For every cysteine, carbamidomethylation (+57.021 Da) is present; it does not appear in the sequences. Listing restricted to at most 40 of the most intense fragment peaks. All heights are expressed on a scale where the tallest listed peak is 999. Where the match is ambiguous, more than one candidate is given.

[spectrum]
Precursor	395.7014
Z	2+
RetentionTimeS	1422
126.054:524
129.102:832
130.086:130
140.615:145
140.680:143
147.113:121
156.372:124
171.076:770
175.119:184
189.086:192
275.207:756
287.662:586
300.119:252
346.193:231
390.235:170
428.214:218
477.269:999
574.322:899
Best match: ESPSDKK
Confidence: 0.99
Mods: none
Elemental formula: C32H55N9O14
Calculated monoisotopic mass: 789.3868 Da
Intensity explained: 71%
Bond coverage: 5 of 6
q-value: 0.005
Species: Homo sapiens
Precursor neutral mass: 789.388 Da
Fragment matches: 129.102 y1-H2O, 130.086 y1-NH3, 147.113 y1, 189.086 a2, 275.207 y2, 287.662 y5(2+), 300.119 int PSD, 390.235 y3, 428.214 int PSDK, 477.269 y4, 574.322 y5

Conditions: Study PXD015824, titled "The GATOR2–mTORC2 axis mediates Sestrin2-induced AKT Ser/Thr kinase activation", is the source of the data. The biological source of the sample is Homo sapiens. The sample: strain: HepG2; material: cell lysate; extract: anti-Flag pull-down; time: 24 h after adenovirus. Protein digestion was performed with trypsin. Which instrument and fragmentation? Orbitrap Fusion and HCD.